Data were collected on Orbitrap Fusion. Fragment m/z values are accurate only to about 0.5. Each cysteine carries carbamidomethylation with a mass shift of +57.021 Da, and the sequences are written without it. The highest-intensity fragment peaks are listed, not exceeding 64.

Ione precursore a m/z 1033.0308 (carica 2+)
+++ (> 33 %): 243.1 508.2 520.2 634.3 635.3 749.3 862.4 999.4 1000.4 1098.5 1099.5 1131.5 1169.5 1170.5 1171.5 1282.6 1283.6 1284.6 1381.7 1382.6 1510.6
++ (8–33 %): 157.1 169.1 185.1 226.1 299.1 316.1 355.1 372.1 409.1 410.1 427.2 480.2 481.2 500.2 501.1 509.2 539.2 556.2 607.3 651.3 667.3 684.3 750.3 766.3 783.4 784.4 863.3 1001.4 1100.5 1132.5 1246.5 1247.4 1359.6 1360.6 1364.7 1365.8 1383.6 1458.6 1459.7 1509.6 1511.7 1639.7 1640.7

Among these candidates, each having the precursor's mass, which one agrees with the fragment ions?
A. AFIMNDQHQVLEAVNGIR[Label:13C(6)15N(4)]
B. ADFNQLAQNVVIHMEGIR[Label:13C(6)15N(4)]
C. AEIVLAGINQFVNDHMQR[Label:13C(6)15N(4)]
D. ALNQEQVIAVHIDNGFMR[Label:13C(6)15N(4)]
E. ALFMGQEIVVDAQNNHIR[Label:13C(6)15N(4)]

D, ALNQEQVIAVHIDNGFMR[Label:13C(6)15N(4)].

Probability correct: 0.99
Matched peaks:
a(2) 157.1
y(1) or b(2) 185.1
b(3) 299.1
y(2) 316.1
b(4)-18 409.1
b(4) 427.2
y(4) 520.2
b(5)-17 539.2
b(5) 556.2
y(5) 634.3
b(6)-17 667.3
b(6) 684.3
y(6) 749.3
y(6) isotope 750.3
b(7)-17 766.3
b(7) 783.4
b(7) isotope 784.4
y(7) 862.4
y(7) isotope 863.3
y(8) 999.4
y(8) isotope 1000.4
y(9) 1098.5
y(9) isotope 1099.5
y(10) 1169.5
y(10) isotope 1170.5
y(11) 1282.6
y(12)-17 1364.7
y(12)-17 isotope 1365.8
y(12) 1381.7
y(13) 1509.6